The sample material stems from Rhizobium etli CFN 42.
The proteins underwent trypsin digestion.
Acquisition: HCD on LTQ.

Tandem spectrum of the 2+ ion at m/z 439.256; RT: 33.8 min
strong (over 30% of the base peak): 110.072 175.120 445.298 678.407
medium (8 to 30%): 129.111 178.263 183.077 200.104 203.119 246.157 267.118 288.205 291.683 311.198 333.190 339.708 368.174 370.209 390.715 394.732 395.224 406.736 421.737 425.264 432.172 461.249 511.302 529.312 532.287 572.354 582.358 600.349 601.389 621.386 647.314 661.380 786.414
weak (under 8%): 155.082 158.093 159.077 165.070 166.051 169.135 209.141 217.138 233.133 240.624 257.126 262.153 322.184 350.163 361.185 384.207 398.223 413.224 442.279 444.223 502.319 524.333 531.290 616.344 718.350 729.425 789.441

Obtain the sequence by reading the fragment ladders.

Precursor at m/z 439.256 and 2+, hence neutral mass 876.497 Da.

y ions in order from the C-terminus, measured from water plus a proton (19.018):
y1 175.120: +156.102 = R
y2 288.205: +113.085 = L/I
y3 425.264: +137.059 = H
y4 524.333: +99.069 = V
y5 621.386: +97.053 = P
y6 678.407: +57.021 = G
The whole peptide (MH+) lies 199.10 above the last y ion, matching a gap that may be A + Q (this step gives no order)

b series, N-terminal residue first, counted from a proton (1.007):
b2 200.104: +199.097 = a gap that may be A + Q (this step gives no order)
b3 257.126: +57.022 = G

These singly charged ions give only part of the sequence: <199.097>GPVHLR. I and L are not distinguished.

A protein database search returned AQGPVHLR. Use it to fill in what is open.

- AQ: calculated 199.096, observed 199.097
Total: 876.493 Da calculated, 876.497 Da from the precursor.

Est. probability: 0.99
Peak assignments:
678.41: y6
175.12: y1
110.07: imm H
621.39: y5
339.71: y6++
183.08: b2-NH3
425.26: y3
200.10: b2
395.22: y7-NH3++
288.21: y2
661.38: y6-NH3
311.20: y5++
524.33: y4
158.09: y1-NH3
257.13: b3
789.44: y7-NH3
Probable co-eluting peptide: RATISAADAQASR/3 at m/z 439.90, with y2 262.15, y3 333.19, b4 442.28, y4 461.25, b5 529.31, y5 532.29, b6 600.35, y6 647.31, y7 718.35, b8 786.41